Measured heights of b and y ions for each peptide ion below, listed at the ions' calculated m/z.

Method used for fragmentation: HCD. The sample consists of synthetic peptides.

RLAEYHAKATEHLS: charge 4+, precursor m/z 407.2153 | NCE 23
106.05 8.70 <y1>,
110.07 4.35 <immonium H>,
219.13 4.35 <y2>,
385.70 13.05 <b6²⁺>,
386.20 26.10 <y10³⁺>,
428.73 4.35 <y8²⁺>,
469.91 100.00 <b12³⁺>,
497.26 8.70 <y9²⁺>,
507.60 17.40 <b13³⁺>,
633.34 4.35 <b5>

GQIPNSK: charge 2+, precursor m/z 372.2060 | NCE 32
147.11 10.00 <y1>,
186.09 77.00 <b2>,
223.12 8.00 <y4²⁺>,
234.14 24.00 <y2>,
299.17 2.00 <b3>,
348.19 18.99 <y3>,
445.24 100.00 <y4>,
558.32 25.00 <y5>

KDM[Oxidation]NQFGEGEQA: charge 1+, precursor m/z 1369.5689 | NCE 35
218.11 26.46 <y2>,
244.13 25.00 <b2>,
391.16 30.88 <b3>,
404.18 10.30 <y4>,
505.21 55.86 <b4>,
533.22 8.83 <y5>,
590.24 41.19 <y6>,
633.27 77.93 <b5>,
737.31 54.39 <y7>,
780.33 100.00 <b6>,
837.36 33.81 <b7>,
865.37 16.17 <y8>,
966.40 75.00 <b8>,
979.41 8.83 <y9>,
1023.42 16.17 <b9>,
1152.46 36.77 <b10>,
1280.52 22.06 <b11>

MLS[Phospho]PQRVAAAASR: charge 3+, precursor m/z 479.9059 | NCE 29
175.12 6.00 <y1>,
245.13 13.00 <b2>,
262.15 1.00 <y2>,
333.19 8.00 <y3>,
397.17 5.00 <b6²⁺>,
401.24 7.00 <y8²⁺>,
404.23 13.00 <y4>,
412.13 7.00 <b3>,
446.71 1.00 <b7²⁺>,
465.27 11.00 <y9²⁺>,
475.26 24.00 <y5>,
482.23 2.00 <b8²⁺>,
513.79 100.00 <y10²⁺>,
546.30 15.00 <y6>,
588.78 9.00 <b11²⁺>,
597.29 25.00 <y11²⁺>,
645.37 6.00 <y7>,
653.84 6.00 <y12²⁺>,
793.34 2.00 <b6>

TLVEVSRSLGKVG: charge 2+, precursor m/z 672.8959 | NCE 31
175.11 22.73 <y2>,
215.14 100.00 <b2>,
303.20 9.09 <y3>,
314.21 27.27 <b3>,
360.22 18.18 <y4>,
443.25 22.73 <b4>,
565.83 63.62 <y11²⁺>,
585.85 18.18 <b11²⁺>,
622.37 9.09 <y12²⁺>,
635.38 95.46 <b12²⁺>,
803.47 27.27 <y8>,
902.54 27.27 <y9>,
985.57 31.81 <b9>,
1031.58 50.00 <y10>,
1042.59 22.73 <b10>,
1130.65 45.46 <y11>,
1170.68 18.18 <b11>

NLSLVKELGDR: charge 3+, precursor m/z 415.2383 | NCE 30
175.12 37.01 <y1>,
230.63 2.00 <y4²⁺>,
290.15 6.00 <y2>,
315.17 3.00 <b3>,
347.17 100.00 <y3>,
359.20 11.00 <y6²⁺>,
408.73 6.00 <y7²⁺>,
460.25 73.00 <y4>,
465.27 7.00 <y8²⁺>,
508.79 18.99 <y9²⁺>,
527.32 1.00 <b5>,
565.33 4.00 <y10²⁺>,
589.29 77.98 <y5>,
655.41 2.00 <b6>,
717.39 10.00 <y6>,
784.46 6.00 <b7>,
816.46 4.00 <y7>

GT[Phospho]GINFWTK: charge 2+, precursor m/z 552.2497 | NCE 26
147.11 30.00 <y1>,
239.04 7.00 <b2>,
248.16 36.01 <y2>,
296.06 4.00 <b3>,
404.72 3.00 <y6²⁺>,
409.15 4.00 <b4>,
433.23 2.00 <y7²⁺>,
434.24 29.00 <y3>,
581.31 29.00 <y4>,
695.35 100.00 <y5>,
808.44 20.00 <y6>,
865.46 50.98 <y7>